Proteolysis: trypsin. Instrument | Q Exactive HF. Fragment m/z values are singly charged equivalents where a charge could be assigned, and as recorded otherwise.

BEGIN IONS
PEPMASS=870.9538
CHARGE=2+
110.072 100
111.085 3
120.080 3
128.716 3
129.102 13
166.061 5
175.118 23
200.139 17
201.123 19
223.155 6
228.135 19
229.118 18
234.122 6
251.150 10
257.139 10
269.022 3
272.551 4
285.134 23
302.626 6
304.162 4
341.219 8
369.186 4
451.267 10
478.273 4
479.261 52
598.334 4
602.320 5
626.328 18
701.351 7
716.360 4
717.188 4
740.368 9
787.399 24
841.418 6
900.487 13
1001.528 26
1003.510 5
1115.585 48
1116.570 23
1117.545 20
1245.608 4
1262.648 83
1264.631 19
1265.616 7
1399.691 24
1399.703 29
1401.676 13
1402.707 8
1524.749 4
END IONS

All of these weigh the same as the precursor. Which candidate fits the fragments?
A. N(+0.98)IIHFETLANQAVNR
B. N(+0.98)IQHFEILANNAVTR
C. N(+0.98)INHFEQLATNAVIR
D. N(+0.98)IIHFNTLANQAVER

(D)

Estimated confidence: good, 95%
Peak labels: 110.072 imm. H; 120.080 imm. F; 175.118 y1; 201.123 a2; 223.155 IH-CO internal; 229.118 b2; 251.150 IH internal; 257.139 HF-CO internal; 285.134 HF internal; 304.162 y2; 451.267 a4; 479.261 b4; 598.334 a5; 602.320 y5; 626.328 b5; 716.360 y6; 740.368 b6; 787.399 y7; 841.418 b7; 900.487 y8; 1001.528 y9; 1115.585 y10; 1245.608 y11-NH3; 1262.648 y11; 1399.703 y12